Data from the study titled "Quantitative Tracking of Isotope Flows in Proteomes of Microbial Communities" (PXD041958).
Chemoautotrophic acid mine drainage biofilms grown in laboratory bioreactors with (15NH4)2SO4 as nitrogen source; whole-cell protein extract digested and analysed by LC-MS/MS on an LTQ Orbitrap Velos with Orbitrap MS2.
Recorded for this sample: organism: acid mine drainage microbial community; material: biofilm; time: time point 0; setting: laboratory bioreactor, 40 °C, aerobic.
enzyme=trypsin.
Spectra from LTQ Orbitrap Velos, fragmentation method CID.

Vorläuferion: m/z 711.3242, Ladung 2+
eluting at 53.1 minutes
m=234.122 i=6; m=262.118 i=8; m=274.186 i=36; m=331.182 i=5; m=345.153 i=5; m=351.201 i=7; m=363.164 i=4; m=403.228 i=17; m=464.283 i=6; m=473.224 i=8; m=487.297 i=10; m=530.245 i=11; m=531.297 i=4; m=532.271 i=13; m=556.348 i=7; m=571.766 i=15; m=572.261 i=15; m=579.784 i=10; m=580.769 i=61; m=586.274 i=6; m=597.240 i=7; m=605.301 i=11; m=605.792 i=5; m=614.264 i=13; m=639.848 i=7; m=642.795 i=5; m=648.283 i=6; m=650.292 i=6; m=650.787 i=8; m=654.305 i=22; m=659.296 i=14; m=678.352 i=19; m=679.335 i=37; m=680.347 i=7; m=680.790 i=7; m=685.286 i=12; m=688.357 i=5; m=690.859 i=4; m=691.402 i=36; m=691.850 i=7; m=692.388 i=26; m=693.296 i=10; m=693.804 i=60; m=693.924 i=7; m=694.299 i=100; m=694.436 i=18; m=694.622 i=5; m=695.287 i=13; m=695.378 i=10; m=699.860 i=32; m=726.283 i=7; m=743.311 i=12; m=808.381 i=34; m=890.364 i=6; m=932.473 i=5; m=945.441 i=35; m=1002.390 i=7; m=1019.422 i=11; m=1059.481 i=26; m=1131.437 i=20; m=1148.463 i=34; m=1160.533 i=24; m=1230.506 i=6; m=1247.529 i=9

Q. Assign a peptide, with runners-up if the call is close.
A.
1) NFTNHQ[+0.9840]FEQ[+0.9840]VR [0.99]

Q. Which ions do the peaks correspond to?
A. y2 at 274.186, y3 at 403.228, y4 at 532.271, y5 at 679.335, y6 at 808.381, y7 at 945.441, y7^2+ at 473.224, y8 at 1059.481, y8^2+ at 530.245, y9 at 1160.533, y9^2+ at 580.769, y10^2+ at 654.305, b2 at 262.118, b3 at 363.164, b5 at 614.264, b6 at 743.311, b8 at 1019.422, b9 at 1148.463, b10 at 1247.529, y9-H2O^2+ at 571.766, y9-NH3^2+ at 572.261, b3-H2O at 345.153, b5-NH3 at 597.240, b6-NH3 at 726.283, b8-NH3 at 1002.390, b9-NH3 at 1131.437, b10-NH3 at 1230.506, a2 at 234.122, a5 at 586.274

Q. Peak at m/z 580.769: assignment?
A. At m/z 580.769: y9^2+, corresponding to the last 9 residues (TNHQFEQVR), charge 2+.

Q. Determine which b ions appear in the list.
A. b2, b3, b5, b6, b8, b9 and b10.

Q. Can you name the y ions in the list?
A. y2, y3, y4, y5, y6, y7, y8, y9 and y10.